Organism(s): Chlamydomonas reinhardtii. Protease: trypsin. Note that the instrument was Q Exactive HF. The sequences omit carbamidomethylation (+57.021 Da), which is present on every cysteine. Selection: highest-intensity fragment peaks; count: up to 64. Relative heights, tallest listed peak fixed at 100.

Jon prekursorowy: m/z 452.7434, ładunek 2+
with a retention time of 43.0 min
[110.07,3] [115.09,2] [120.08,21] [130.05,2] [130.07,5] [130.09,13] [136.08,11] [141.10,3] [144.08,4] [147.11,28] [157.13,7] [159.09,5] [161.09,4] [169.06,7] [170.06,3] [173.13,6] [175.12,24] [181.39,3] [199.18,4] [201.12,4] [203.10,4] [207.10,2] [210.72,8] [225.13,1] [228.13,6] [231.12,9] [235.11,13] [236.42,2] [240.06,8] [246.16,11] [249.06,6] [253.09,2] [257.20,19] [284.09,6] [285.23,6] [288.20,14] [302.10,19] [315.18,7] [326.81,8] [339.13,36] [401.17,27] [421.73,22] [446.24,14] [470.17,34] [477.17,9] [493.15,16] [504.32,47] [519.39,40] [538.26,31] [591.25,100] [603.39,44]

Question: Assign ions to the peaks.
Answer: 147.11 -> y1 +K; 504.32 -> y4 +MIL; 603.39 -> y5 +V; 130.05 -> b1 +(+27.99)-T; 302.10 -> b3 +GD; 401.17 -> b4 +V; 130.09 -> y1-NH3; 169.06 -> b2-H2O; 284.09 -> b3-H2O

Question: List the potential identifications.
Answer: (+27.99)-TGDVMILK
ID confidence: 90%
Competing matches: none found

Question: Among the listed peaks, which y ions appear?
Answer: y1, y4 and y5.

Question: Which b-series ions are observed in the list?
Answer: b1, b3 and b4.

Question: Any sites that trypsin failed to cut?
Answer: No site was missed.

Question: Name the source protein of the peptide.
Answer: Elongation factor Tu, chloroplastic (CHLRE_12g498600v5, A0A2K3D3E1), residues 380 to 387; number of other genes with the same peptide: 1.